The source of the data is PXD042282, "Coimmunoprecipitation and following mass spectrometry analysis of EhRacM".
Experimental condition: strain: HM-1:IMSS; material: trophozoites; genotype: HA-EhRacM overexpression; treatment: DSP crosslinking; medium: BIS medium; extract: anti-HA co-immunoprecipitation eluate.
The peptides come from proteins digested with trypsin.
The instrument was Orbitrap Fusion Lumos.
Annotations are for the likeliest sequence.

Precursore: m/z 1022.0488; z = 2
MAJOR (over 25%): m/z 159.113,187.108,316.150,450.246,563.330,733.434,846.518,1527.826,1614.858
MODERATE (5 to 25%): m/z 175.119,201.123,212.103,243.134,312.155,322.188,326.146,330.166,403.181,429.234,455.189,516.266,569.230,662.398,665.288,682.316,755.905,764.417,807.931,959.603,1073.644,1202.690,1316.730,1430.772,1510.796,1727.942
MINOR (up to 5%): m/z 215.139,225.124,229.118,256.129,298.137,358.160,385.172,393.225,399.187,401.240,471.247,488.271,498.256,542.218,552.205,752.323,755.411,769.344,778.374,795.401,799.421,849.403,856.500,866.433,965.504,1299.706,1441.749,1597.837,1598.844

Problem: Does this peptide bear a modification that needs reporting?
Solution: No modifications to list.

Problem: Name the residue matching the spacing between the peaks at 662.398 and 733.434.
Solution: The spacing of 71.036 matches alanine (A), whose residue mass is 71.037.

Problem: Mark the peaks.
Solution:
175.12  y1
322.19  y2
393.23  y3
450.25  y4
563.33  y5
662.40  y6
733.43  y7
846.52  y8
959.60  y9
1073.64  y10
1202.69  y11
1316.73  y12
1430.77  y13
1527.83  y14
764.42  y14^2
1614.86  y15
807.93  y15^2
1727.94  y16
187.11  b2
316.15  b3
429.23  b4
516.27  b5
1299.71  y12-NH3
1510.80  y14-NH3
755.41  y14-H2O^2
755.91  y14-NH3^2
1597.84  y15-NH3
799.42  y15-NH3^2
298.14  b3-H2O
498.26  b5-H2O
159.11  a2
401.24  a4
488.27  a5
201.12  internal-LS
212.10  internal-PN
215.14  internal-EL-CO
225.12  internal-EL-H2O
229.12  internal-VE
243.13  internal-EL
312.16  internal-ELS-H2O
326.15  internal-PNN
330.17  internal-ELS
455.19  internal-PNNE
569.23  internal-PNNEN
682.32  internal-PNNENI
1598.84  y15-NH3 isotope

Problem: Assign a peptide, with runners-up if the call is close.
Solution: SVELSPNNENILAVIGAFR (near certain, 99%)